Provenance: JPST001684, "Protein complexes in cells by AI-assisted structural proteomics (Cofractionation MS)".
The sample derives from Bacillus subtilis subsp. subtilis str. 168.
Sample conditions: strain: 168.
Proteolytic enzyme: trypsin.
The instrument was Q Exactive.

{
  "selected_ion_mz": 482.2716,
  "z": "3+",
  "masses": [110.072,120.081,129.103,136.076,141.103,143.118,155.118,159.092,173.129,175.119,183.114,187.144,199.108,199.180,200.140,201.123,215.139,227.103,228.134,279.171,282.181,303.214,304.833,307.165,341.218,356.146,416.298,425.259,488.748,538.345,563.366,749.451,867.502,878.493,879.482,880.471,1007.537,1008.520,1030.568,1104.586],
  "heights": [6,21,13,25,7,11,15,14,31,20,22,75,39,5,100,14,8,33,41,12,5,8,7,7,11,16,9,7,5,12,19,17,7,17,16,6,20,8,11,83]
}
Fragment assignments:
120.081,Imm-F
129.103,y1-H2O
159.092,Imm-W
199.108,PE-CO internal
200.140,a2
227.103,PE internal
228.134,b2
303.214,y2
341.218,b3
356.146,PEE internal
416.298,y3
563.366,y4
749.451,y5
878.493,y6
1007.537,y7
1104.586,y8
Candidate sequences:
- NLIPEEWFIRK: secure, 99%
Modifications: none
Molecular formula: C69H105N17O17
Calculated monoisotopic mass: 1443.7874 Da
Precursor mass error: +3.8 ppm
Explained intensity: 58%
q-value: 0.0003
Neutral mass: 1443.793 Da
Stretches of unproven order: N1-L2, R10-K11